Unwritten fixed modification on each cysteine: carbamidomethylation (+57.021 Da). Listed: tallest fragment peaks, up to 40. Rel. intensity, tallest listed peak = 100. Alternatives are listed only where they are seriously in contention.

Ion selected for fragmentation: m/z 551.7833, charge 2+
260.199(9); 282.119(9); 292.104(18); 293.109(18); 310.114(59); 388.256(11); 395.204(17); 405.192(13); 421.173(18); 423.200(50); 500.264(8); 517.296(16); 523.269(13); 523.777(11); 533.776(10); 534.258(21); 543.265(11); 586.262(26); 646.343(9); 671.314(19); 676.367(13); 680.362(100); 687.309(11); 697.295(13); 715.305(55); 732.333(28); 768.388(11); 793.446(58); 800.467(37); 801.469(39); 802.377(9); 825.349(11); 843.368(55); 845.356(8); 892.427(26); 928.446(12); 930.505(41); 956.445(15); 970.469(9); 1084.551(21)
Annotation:
260.20: y2 +IK
388.26: y3 +Q
517.30: y4 +E
680.36: y5 +Y
793.45: y6 +I
930.51: y7 +H
523.27: y8²⁺ +D
310.11: b3 +GDH
423.20: b4 +I
586.26: b5 +Y
715.31: b6 +E
843.37: b7 +Q
956.45: b8 +I
292.10: b3-H2O
405.19: b4-H2O
697.30: b6-H2O
825.35: b7-H2O
282.12: a3
395.20: a4
687.31: a6
543.27: precursor-NH3²⁺
421.17: internal-YEQ
534.26: internal-IYEQ
Suggested sequence: GDHIYEQIK
ID confidence: near certain
Share of listed intensity explained: 69%
Cleavages seen: 8 of 8
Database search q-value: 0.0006
Observed mass: 1101.552 Da

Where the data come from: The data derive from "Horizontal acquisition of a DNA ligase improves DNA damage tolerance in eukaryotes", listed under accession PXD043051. organism=Adineta vaga. The sample: material: whole animal soluble protein extract. Protein cleavage by trypsin. The peptides were measured on timsTOF Pro.